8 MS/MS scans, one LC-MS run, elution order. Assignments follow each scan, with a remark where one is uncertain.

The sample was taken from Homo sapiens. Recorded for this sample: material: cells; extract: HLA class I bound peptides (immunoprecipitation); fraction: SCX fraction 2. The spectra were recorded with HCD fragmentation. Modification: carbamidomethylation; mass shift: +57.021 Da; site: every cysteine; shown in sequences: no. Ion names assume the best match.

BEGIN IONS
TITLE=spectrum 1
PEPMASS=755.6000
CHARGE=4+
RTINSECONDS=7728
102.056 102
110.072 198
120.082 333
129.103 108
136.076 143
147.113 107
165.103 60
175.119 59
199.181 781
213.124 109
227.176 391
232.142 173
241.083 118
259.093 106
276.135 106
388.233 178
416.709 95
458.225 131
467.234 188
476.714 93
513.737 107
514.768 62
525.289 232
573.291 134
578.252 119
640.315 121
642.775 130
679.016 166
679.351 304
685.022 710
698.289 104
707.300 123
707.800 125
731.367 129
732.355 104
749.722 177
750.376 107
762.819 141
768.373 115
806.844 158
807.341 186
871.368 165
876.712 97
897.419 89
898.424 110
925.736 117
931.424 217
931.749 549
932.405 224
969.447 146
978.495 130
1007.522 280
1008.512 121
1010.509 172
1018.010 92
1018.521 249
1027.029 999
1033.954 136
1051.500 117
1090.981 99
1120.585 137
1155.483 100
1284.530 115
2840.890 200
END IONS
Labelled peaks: 102.056 -> imm. E | 110.072 -> imm. H | 120.082 -> imm. F | 175.119 -> y1 | 199.181 -> a2 | 227.176 -> b2 | 232.142 -> y2 | 241.083 -> int(Q[Deamidated]E-H2O) | 259.093 -> int(Q[Deamidated]E) | 276.135 -> int(FQ) | 388.233 -> y4 | 513.737 -> y9++ | 525.289 -> y5 | 578.252 -> y10++ | 640.315 -> y6 | 642.775 -> y11++ | 698.289 -> y12-H2O++ | 707.300 -> y12++ | 707.800 -> y12++ isotope | 750.376 -> y7-H2O | 762.819 -> y13-H2O++ | 768.373 -> y7 | 807.341 -> y14++ | 897.419 -> y8 | 931.749 -> y25+++ | 969.447 -> y26+++ | 1010.509 -> b9 | 1033.954 -> y19++ | 1090.981 -> y20++ | 1155.483 -> y10 | 1284.530 -> y11
ID: LLFQEAHNGPAVEAQ[Deamidated]EEEEEQDHGVGR (confidence 0.50) or LLFQEAHNGPAVEAQEEEEEQDHGVGR at M+1 (confidence 0.30) or LLFQEAHN[Deamidated]GPAVEAQEEEEEQDHGVGR (confidence 0.15)
From protein: Serine/threonine-protein kinase TAO1 (TAOK1, Q7L7X3); Taxon: Homo sapiens; Neutral mass: 3018.371 Da

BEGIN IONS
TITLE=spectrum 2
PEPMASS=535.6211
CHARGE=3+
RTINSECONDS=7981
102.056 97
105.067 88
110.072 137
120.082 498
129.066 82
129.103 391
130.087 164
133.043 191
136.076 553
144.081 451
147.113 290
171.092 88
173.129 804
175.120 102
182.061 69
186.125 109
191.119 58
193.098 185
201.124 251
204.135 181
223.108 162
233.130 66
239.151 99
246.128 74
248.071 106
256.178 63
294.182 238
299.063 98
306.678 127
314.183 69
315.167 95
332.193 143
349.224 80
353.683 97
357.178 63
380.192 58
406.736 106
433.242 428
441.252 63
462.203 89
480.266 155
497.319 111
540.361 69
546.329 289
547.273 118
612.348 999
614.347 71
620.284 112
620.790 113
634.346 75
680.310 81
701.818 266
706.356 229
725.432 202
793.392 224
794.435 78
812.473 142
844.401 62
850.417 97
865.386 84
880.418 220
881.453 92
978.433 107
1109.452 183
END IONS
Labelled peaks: 129.103 -> y1-H2O | 130.087 -> y1-NH3 | 133.043 -> imm. C(cam) | 147.113 -> y1 | 186.125 -> y2-H2O | 204.135 -> y2 | 239.151 -> b2-NH3 | 256.178 -> b2 | 306.678 -> b5++ | 314.183 -> y3-H2O | 315.167 -> y3-NH3 | 332.193 -> y3 | 353.683 -> y6++ | 357.178 -> int(LQD) | 406.736 -> b7++ | 433.242 -> y4 | 441.252 -> b8-H2O++ | 462.203 -> int(SCIT) | 497.319 -> b4 | 546.329 -> y5 | 612.348 -> b5 | 706.356 -> y6 | 725.432 -> b6 | 793.392 -> y7 | 812.473 -> b7 | 880.418 -> y8
ID: VRLQDLSSCITQGK (confidence 0.99)
From protein: Protein PML (PML, P29590); Taxon: Homo sapiens; Neutral mass: 1603.841 Da

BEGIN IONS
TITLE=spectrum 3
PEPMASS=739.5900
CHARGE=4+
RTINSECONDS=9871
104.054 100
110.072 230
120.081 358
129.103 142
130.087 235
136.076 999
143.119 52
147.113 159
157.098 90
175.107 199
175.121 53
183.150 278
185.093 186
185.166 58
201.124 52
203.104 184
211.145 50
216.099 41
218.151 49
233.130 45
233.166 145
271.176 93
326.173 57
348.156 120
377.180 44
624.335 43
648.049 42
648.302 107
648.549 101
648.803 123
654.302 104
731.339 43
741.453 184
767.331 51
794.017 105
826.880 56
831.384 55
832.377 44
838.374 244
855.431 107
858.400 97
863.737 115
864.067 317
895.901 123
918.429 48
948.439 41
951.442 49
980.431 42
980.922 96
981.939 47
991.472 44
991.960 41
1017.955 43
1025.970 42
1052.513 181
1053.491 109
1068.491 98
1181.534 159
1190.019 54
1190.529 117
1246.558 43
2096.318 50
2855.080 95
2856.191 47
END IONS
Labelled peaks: 104.054 -> imm. M | 110.072 -> imm. H | 120.081 -> imm. F | 129.103 -> y1-H2O | 130.087 -> y1-NH3 | 136.076 -> imm. Y | 147.113 -> y1 | 175.107 -> a2 | 183.150 -> int(PI-CO) | 185.093 -> b2-H2O | 201.124 -> y2-NH3 | 203.104 -> b2 | 211.145 -> int(PI) | 218.151 -> y2 | 326.173 -> int(PID) | 348.156 -> b3-H2O | 648.302 -> y23++++ | 648.549 -> y23++++ isotope | 648.803 -> y23++++ 2nd isotope | 794.017 -> y21+++ | 864.067 -> y23+++ | 895.901 -> y16++ | 918.429 -> y24+++ | 951.442 -> b17-H2O++ | 1017.955 -> y18++ | 1068.491 -> y19++ | 1181.534 -> y21-H2O++ | 1190.529 -> y21++
ID: TTYPIDETMIHN[Deamidated]GPPHNSNFGYSYAK (confidence 0.70) or TTYPIDETMIHNGPPHN[Deamidated]SNFGYSYAK (confidence 0.10) or TTYPIDETMIHNGPPHNSN[Deamidated]FGYSYAK (confidence 0.10)
From protein: GDP-L-fucose synthase (GFUS, Q13630); Taxon: Homo sapiens; Neutral mass: 2954.331 Da

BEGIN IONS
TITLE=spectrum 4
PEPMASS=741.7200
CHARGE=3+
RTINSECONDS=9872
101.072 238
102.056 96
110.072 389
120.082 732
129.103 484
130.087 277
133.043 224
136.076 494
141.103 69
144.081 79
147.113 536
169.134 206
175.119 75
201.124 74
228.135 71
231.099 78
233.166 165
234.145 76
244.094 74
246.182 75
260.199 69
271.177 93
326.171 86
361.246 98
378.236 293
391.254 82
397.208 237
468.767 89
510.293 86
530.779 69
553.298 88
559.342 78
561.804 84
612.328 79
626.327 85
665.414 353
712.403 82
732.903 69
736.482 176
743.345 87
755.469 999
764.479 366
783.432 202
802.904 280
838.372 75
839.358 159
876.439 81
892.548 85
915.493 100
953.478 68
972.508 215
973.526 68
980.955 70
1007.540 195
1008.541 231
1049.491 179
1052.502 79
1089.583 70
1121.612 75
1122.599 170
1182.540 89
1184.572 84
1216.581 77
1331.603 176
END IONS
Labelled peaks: 101.072 -> imm. Q | 102.056 -> imm. E | 129.103 -> y1-H2O | 130.087 -> y1-NH3 | 133.043 -> imm. C(cam) | 141.103 -> a2 | 147.113 -> y1 | 246.182 -> y2 | 326.171 -> int(PVE) | 378.236 -> y7++ | 397.208 -> int(PVEA) | 510.293 -> int(PVEAL) | 559.342 -> y5 | 561.804 -> b10++ | 626.327 -> b11++ | 665.414 -> b6 | 736.482 -> a7 | 755.469 -> y7 | 764.479 -> b7 | 892.548 -> b8 | 915.493 -> y8 | 972.508 -> y9 | 1122.599 -> b10 | 1216.581 -> y11 | 1331.603 -> y12
ID: APLRVQVQDN[Deamidated]EGCPVEALVK (confidence 0.80) or APLRVQVQ[Deamidated]DNEGCPVEALVK (confidence 0.20)
From protein: Filamin-A (FLNA, P21333); Taxon: Homo sapiens; Neutral mass: 2222.138 Da

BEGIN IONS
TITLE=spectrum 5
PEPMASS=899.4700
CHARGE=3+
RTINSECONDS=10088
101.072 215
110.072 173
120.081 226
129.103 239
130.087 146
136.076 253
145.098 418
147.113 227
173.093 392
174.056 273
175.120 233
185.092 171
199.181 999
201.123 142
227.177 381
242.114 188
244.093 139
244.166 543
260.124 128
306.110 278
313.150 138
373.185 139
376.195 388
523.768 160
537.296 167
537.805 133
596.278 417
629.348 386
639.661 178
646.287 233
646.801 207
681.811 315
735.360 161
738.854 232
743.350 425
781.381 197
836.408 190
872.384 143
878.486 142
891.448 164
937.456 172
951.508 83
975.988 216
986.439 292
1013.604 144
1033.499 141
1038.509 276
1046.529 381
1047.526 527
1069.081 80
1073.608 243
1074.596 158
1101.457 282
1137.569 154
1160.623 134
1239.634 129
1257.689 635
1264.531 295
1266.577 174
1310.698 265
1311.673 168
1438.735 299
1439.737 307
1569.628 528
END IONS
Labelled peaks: 101.072 -> imm. Q | 120.081 -> imm. F | 129.103 -> y1-H2O | 130.087 -> y1-NH3 | 145.098 -> a2 | 147.113 -> y1 | 173.093 -> b2 | 242.114 -> b3-H2O | 244.166 -> y2 | 260.124 -> b3 | 313.150 -> b4-H2O | 373.185 -> int(PFQ) | 629.348 -> y12++ | 1073.608 -> y10 | 1160.623 -> y11 | 1239.634 -> b12 | 1257.689 -> y12 | 1438.735 -> b14 | 1439.737 -> b14 isotope
ID: TASAETPRPSQLAQPSPFQLSASVPK at M+1 (confidence 0.60) or TASAETPRPSQLAQ[Deamidated]PSPFQLSASVPK (confidence 0.25) or TASAETPRPSQ[Deamidated]LAQPSPFQLSASVPK (confidence 0.05)
From protein: Signal-induced proliferation-associated 1-like protein 3 (SIPA1L3, O60292); Taxon: Homo sapiens; Neutral mass: 2695.388 Da (M+1 peak)

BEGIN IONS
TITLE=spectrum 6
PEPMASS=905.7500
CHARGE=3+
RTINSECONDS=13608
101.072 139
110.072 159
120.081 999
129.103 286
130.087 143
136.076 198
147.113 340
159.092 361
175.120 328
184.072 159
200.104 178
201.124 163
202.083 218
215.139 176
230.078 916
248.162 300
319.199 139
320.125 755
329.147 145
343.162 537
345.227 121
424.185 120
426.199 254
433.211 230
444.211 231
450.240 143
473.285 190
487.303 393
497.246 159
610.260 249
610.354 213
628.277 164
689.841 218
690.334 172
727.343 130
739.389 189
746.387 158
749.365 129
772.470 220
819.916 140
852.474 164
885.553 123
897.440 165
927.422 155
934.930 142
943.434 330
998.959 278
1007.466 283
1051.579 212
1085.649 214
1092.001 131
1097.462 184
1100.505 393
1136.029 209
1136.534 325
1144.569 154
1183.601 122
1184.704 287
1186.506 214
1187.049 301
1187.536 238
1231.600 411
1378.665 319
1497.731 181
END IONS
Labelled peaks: 101.072 -> imm. Q | 110.072 -> imm. H | 159.092 -> imm. W | 175.120 -> y1 | 202.083 -> a2 | 230.078 -> b2 | 343.162 -> b3 | 345.227 -> y3 | 426.199 -> b4-H2O | 444.211 -> b4 | 473.285 -> y4 | 610.354 -> y5 | 739.389 -> y6 | 749.365 -> y13++ | 852.474 -> y7 | 934.930 -> y16-NH3++ | 943.434 -> y16++ | 998.959 -> y17-NH3++ | 1007.466 -> y17++ | 1051.579 -> y9 | 1092.001 -> y18-NH3++ | 1100.505 -> y18++ | 1136.029 -> y19++ | 1136.534 -> y19++ isotope | 1497.731 -> y13
ID: NDITAWQECVNNSMAQLEHQAVR at M+1 (confidence 0.90)
From protein: Pre-mRNA-splicing factor SPF27 (BCAS2, O75934); Taxon: Homo sapiens; Neutral mass: 2714.228 Da (M+1 peak)

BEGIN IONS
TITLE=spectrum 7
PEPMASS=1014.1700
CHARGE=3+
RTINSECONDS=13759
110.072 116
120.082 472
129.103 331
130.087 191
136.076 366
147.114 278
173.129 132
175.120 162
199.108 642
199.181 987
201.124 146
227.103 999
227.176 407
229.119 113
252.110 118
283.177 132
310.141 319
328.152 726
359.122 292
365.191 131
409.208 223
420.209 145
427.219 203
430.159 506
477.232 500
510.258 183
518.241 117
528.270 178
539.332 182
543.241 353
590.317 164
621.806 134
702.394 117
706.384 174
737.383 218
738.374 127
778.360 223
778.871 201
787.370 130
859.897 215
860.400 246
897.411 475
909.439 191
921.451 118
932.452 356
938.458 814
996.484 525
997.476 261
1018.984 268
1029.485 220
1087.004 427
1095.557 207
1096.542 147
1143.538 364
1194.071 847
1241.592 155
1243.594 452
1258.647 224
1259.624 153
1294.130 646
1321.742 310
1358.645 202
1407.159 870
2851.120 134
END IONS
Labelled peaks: 120.082 -> imm. F | 129.103 -> y1-H2O | 130.087 -> y1-NH3 | 136.076 -> imm. Y | 147.114 -> y1 | 173.129 -> int(TV-CO) | 199.108 -> int(PE-CO) | 199.181 -> a2 | 201.124 -> int(TV) | 227.103 -> int(PE) | 227.176 -> b2 | 229.119 -> int(ID) | 310.141 -> int(PET-H2O) | 328.152 -> int(PET) | 420.209 -> y4 | 427.219 -> int(PETV) | 477.232 -> y5 | 528.270 -> int(PETVT) | 590.317 -> y6 | 737.383 -> y7 | 897.411 -> y8 | 921.451 -> y16++ | 996.484 -> y9 | 1029.485 -> y18++ | 1087.004 -> y19++ | 1095.557 -> y10 | 1143.538 -> y20++ | 1194.071 -> y21++ | 1241.592 -> y11-NH3 | 1243.594 -> y22++ | 1294.130 -> y23++ | 1358.645 -> y24++ | 1407.159 -> y25++
ID: LLPETVTIDSERNPSEYVVCFLGGSEK at M+1 (confidence 0.90)
From protein: Protein Njmu-R1 (C17orf75, Q9HAS0); Taxon: Homo sapiens; Neutral mass: 3039.488 Da (M+1 peak)

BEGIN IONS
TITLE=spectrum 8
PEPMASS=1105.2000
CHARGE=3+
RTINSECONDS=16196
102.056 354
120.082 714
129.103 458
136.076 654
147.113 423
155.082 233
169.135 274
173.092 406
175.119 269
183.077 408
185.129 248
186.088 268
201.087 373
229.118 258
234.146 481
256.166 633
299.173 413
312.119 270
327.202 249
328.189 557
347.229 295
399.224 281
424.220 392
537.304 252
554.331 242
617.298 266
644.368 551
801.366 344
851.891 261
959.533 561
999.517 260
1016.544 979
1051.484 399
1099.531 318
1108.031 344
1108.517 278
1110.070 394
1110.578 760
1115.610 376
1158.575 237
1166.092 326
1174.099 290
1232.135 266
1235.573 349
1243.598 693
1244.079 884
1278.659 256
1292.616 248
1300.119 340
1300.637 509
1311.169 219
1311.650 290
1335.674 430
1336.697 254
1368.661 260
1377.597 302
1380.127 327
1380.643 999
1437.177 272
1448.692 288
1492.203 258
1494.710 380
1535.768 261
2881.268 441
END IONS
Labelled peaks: 102.056 -> imm. E | 175.119 -> y1 | 256.166 -> b3 | 299.173 -> int(LAN) | 327.202 -> b4 | 328.189 -> int(DVI) | 424.220 -> b5-NH3 | 537.304 -> b6-NH3 | 554.331 -> b6 | 617.298 -> y5 | 1099.531 -> y9 | 1108.517 -> y20++ | 1235.573 -> y23-NH3++ | 1244.079 -> y23++ | 1292.616 -> b25++ | 1300.637 -> y24++ | 1380.643 -> y25++ | 1437.177 -> y26++
ID: AALANLCIGDVITAIDGENTSN[Deamidated]MTHLEAQNR (confidence 0.50) or AALANLCIGDVITAIDGEN[Deamidated]TSNMTHLEAQNR (confidence 0.35)
From protein: PDZ and LIM domain protein 1 (PDLIM1, O00151); Taxon: Homo sapiens; Neutral mass: 3312.578 Da